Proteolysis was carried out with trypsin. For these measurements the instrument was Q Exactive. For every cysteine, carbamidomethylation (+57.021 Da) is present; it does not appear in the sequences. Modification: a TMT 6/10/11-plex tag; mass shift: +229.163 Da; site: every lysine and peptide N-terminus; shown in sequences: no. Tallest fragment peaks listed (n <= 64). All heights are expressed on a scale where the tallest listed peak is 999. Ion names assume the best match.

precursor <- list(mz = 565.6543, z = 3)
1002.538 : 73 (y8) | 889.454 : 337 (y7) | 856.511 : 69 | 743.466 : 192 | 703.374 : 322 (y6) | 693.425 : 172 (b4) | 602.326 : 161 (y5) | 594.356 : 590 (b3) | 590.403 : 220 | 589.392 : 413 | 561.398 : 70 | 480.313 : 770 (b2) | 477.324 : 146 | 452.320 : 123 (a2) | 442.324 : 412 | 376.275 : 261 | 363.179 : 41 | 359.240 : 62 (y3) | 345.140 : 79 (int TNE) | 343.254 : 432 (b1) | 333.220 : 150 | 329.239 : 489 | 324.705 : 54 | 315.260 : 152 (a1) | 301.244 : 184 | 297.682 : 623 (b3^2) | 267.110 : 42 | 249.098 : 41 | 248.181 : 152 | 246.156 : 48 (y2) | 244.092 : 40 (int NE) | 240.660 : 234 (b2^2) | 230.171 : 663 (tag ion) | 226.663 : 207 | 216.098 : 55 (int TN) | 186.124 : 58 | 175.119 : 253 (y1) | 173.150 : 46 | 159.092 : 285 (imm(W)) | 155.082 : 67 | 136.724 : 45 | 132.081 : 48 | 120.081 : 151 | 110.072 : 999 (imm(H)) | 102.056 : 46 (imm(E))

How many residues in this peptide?
12 residues long.

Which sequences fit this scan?
LHNVIWTNELAR (0.99)

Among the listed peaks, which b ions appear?
b1, b2, b3 and b4.

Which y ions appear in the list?
y1, y2, y3, y5, y6, y7 and y8.

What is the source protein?
Uncharacterized protein LOC393348 (zgc:64106, A0A8M1PEE4), residues 211 to 222.

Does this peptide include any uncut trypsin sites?
Count: 0.